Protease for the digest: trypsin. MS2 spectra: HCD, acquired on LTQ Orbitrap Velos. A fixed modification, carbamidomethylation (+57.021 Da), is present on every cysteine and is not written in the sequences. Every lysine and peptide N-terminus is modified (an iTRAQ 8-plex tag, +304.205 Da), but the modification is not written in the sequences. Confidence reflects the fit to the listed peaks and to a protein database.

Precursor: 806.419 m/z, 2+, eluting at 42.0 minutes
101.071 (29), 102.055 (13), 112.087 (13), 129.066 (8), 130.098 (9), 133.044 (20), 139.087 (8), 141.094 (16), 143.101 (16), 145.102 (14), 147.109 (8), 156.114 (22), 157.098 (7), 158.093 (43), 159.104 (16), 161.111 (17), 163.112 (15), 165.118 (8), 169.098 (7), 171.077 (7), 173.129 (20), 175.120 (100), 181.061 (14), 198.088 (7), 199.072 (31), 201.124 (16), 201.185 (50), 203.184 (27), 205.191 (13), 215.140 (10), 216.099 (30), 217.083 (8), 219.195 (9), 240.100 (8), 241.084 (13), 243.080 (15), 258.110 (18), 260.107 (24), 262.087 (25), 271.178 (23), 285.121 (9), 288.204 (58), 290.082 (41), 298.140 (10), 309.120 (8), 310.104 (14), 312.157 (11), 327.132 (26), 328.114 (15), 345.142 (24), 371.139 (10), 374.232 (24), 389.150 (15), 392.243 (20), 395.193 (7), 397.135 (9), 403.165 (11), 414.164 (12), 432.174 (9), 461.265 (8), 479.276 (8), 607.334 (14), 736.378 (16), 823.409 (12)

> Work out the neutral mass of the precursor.
1610.823 Da, which is the difference m/z − 1.00728 multiplied by 2.

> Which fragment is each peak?
175.120	y1 +R
288.204	y2 +L
392.243	b1 +S
479.276	b2 +S
607.334	b3 +Q
736.378	b4 +E
823.409	b5 +S
158.093	y1-NH3
271.178	y2-NH3
461.265	b2-H2O
327.132	internal SQE-H2O
345.142	internal SQE
371.139	internal VCE-H2O
389.150	internal VCE
403.165	internal CEL
432.174	internal SQES
101.071	imm(Q)
102.055	imm(E)
112.087	imm(R-NH3)
133.044	imm(C(cam))

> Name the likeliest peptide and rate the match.
1. SSQESIVCELR (0.99)

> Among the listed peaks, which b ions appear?
b1, b2, b3, b4 and b5.